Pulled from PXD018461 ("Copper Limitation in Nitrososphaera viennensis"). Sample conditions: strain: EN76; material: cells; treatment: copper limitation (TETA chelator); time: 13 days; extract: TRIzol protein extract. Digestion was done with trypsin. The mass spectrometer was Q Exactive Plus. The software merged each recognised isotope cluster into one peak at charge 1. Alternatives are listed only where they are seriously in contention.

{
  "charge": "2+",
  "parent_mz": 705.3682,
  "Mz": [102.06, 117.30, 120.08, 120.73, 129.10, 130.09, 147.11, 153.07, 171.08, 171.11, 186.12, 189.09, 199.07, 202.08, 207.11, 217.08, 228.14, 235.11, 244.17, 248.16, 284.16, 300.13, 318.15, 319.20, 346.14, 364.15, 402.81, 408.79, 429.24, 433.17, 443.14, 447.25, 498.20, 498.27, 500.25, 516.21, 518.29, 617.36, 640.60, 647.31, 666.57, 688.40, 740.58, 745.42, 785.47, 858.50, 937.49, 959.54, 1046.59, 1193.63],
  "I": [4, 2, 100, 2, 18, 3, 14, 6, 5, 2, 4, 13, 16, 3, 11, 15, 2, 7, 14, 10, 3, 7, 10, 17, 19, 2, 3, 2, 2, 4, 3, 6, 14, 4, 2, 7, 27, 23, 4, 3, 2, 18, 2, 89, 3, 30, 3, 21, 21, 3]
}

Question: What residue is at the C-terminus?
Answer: That is lysine (K).

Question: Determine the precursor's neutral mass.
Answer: In daltons, 1408.722, from (m/z − 1.00728) × 2.

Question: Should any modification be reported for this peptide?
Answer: No.

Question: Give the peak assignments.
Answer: 147.11: y1, 248.16: y2, 319.20: y3, 447.25: y4, 518.29: y5, 617.36: y6, 688.40: y7, 745.42: y8, 858.50: y9, 959.54: y10, 1046.59: y11, 1193.63: y12, 217.08: b2, 364.15: b3, 129.10: y1-H2O, 130.09: y1-NH3, 429.24: y4-H2O, 199.07: b2-H2O, 346.14: b3-H2O, 433.17: b4-H2O, 647.31: b6-H2O, 102.06: a1, 189.09: a2, 171.11: int. LG, 207.11: int. SF-CO, 228.14: int. GAV, 235.11: int. SF, 120.08: imm(F)

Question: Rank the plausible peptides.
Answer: ESFSTLGAVAQATK
Match confidence: confident, 99%

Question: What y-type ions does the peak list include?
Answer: y1, y2, y3, y4, y5, y6, y7, y8, y9, y10, y11 and y12.